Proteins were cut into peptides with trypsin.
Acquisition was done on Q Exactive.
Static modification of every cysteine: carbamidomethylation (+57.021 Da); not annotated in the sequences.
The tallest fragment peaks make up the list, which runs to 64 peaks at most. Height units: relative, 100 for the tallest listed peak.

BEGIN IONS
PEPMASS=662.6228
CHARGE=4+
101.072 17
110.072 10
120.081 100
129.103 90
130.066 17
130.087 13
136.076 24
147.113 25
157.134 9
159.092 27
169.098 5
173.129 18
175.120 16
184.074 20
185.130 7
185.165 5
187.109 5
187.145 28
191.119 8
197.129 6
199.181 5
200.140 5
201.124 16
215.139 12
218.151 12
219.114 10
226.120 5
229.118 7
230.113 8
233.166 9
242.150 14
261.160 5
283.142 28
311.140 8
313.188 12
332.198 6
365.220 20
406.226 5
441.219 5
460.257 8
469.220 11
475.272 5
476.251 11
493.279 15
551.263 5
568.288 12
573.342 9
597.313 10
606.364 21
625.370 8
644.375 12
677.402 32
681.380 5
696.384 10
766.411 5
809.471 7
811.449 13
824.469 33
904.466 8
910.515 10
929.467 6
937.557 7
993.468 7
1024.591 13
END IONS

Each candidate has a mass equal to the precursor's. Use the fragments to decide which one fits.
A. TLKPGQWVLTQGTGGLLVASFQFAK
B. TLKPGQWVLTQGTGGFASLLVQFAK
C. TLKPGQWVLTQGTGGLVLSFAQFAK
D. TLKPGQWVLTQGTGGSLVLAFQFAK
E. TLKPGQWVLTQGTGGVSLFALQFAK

E
Totals of matched b and y ions: 10 for A, 10 for B, 10 for C, 11 for D and 15 for E.

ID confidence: 0.99
Ion assignments:
m/z 120.081: immonium F
m/z 129.103: y1-H2O
m/z 824.469: y7
m/z 677.402: y6
m/z 187.145: a2
m/z 283.142: int. PGQ
m/z 159.092: immonium W
m/z 147.113: y1
m/z 606.364: y5
m/z 365.220: y3
m/z 101.072: immonium Q
m/z 201.124: y2-NH3
m/z 493.279: y4
m/z 242.150: int. LQ
m/z 130.087: y1-NH3
m/z 1024.591: y9
m/z 811.449: b7
m/z 568.288: int. PGQWV
m/z 313.188: b6^2
m/z 218.151: y2
m/z 215.139: b2
m/z 469.220: int. PGQW
m/z 476.251: y4-NH3
m/z 910.515: b8
m/z 219.114: int. FA
m/z 233.166: int. LF-CO
m/z 157.134: int. AL-CO
m/z 625.370: b6
m/z 191.119: int. FA-CO
m/z 230.113: int. TQ
m/z 460.257: int. FALQ
m/z 937.557: y8
m/z 185.130: int. AL
m/z 332.198: int. LFA
m/z 197.129: b2-H2O
m/z 475.272: y4-H2O
m/z 169.098: int. VS-H2O
m/z 261.160: int. LF
m/z 187.109: int. VS
m/z 200.140: y2-H2O
m/z 406.226: b7^2